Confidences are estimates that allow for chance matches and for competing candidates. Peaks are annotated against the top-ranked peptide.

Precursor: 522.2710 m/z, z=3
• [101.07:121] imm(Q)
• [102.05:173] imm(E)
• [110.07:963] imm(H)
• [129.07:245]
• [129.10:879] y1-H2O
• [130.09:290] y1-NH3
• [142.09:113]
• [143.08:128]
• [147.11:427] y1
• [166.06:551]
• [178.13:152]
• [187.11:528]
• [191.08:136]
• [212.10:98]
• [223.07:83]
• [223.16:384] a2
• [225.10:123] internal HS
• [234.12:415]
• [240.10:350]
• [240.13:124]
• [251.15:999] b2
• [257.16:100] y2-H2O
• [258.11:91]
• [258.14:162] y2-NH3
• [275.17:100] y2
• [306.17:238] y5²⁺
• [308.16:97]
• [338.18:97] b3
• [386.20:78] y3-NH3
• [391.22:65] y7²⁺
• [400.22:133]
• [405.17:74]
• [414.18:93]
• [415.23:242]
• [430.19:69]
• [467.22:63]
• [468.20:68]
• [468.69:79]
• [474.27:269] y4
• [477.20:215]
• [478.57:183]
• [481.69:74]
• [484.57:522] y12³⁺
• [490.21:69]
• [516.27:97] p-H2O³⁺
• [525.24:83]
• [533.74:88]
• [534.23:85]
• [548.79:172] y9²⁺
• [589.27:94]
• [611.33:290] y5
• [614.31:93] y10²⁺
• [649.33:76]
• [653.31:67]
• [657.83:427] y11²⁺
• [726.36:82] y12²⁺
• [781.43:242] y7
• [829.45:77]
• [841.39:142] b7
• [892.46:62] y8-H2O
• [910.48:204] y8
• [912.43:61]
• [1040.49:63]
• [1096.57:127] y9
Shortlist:
1. LHSMK(cm)EGIHAQQK | 0.75
2. another sequence or form | 0.25
Observed mass: 1563.791 Da

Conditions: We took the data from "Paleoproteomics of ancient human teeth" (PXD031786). The biological material was derived from Homo sapiens. Experimental condition: material: ancient tooth. Protein cleavage by trypsin. Spectra were acquired on Orbitrap Exploris 480.